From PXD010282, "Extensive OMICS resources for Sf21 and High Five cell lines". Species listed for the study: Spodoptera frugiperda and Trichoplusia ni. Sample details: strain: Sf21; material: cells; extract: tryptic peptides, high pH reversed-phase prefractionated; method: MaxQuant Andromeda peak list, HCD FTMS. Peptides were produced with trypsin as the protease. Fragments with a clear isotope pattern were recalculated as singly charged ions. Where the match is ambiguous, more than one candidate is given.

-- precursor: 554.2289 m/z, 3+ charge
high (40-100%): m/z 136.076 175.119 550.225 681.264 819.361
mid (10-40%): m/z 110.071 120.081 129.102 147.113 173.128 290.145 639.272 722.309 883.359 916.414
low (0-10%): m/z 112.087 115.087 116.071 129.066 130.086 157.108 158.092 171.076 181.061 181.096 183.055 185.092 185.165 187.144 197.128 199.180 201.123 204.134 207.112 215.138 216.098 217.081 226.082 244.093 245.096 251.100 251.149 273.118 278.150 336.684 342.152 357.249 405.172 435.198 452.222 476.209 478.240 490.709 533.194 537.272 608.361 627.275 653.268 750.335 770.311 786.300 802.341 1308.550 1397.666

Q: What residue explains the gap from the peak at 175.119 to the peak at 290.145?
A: That is a gap of 115.026, so it matches aspartate (D) (residue mass 115.027).

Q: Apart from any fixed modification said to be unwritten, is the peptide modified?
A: Yes. Modification list: oxidation on M8.

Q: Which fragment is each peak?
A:
* 175.119 = y1 +R
* 290.145 = y2 +D
* 405.172 = y3 +D
* 476.209 = y4 +A
* 639.272 = y5 +Y
* 786.300 = y6 +M[Oxidation]
* 883.359 = y7 +P
* 490.709 = y8++ +P
* 435.198 = b3 +RYD
* 550.225 = b4 +D
* 681.264 = b5 +M
* 157.108 = y1-H2O
* 158.092 = y1-NH3
* 273.118 = y2-NH3
* 722.309 = y6-CH4SO
* 819.361 = y7-CH4SO
* 916.414 = y8-CH4SO
* 533.194 = b4-NH3
* 653.268 = a5
* 245.096 = internal PM[Oxidation]
* 112.087 = R-NH3 immonium
* 136.076 = Y immonium

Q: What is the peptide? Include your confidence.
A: RYDDMPPM[Oxidation]YADDR
Conf.: 0.99

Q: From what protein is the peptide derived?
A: RNA-binding protein 4.1 isoform X1 (LOC118275408, A0A2H1V535, Spodoptera frugiperda), residues 194 to 206.

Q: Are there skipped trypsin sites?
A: 1, namely after R1.

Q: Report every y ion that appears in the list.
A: y1, y2, y3, y4, y5, y6, y7 and y8.

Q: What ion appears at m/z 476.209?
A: m/z: 476.209 | Ion: y4 | Description: the last 4 residues (ADDR), charge 1+